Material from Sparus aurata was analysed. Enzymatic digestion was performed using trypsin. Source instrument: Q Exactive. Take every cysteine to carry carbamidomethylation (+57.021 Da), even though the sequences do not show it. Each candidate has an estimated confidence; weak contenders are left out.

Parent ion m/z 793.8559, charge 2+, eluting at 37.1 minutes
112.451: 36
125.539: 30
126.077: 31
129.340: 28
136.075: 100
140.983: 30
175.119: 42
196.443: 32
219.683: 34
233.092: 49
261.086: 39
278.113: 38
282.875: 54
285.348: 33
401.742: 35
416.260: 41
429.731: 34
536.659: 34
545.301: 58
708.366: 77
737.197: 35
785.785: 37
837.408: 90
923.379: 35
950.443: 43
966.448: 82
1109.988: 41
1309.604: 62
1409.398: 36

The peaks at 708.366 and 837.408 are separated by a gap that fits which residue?
The peaks are 129.042 apart, matching glutamate (E) with residue mass 129.043.

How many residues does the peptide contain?
Its length is 13 residues.

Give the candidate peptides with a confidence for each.
YNSQQEEYEAAVR [99%]

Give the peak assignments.
136.075: imm. Y | 175.119: y1 | 261.086: b2-17 | 278.113: b2 | 416.260: y4 | 545.301: y5 | 708.366: y6 | 837.408: y7 | 966.448: y8 | 1309.604: y11

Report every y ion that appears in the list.
y1, y4, y5, y6, y7, y8 and y11.

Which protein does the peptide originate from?
Desmoplakin (DSP, A0A671Y523), residues 1137 to 1149.

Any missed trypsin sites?
None present.